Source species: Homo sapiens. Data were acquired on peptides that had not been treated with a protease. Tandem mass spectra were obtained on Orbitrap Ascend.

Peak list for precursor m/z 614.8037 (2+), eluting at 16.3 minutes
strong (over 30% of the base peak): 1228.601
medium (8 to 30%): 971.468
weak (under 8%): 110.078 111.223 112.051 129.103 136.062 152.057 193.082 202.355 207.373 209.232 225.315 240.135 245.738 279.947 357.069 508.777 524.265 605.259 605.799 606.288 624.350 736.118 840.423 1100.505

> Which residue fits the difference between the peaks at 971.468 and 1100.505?
It works out to 129.037, which fits glutamate (E) (residue mass 129.043).

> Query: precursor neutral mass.
Subtract 1.00728 from the m/z and multiply the result by 2: 1227.593 Da.

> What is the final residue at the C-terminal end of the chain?
Y (tyrosine).

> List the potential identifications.
KEMTDARSKY
Assignment confidence: 0.99

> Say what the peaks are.
- 240.135: b2-H2O
- 524.265: b9(2+)
- 605.259: b5
- 605.799: p-H2O(2+)
- 606.288: p-NH3(2+)
- 624.350: y5
- 840.423: y7
- 971.468: y8
- 1100.505: y9
- 1228.601: p

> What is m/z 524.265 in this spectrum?
The annotation at m/z 524.265 is b9(2+), which stands for the first 9 residues (KEMTDARSK), charge 2+.

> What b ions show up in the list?
b5 and b9.

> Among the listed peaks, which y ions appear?
y5, y7, y8 and y9.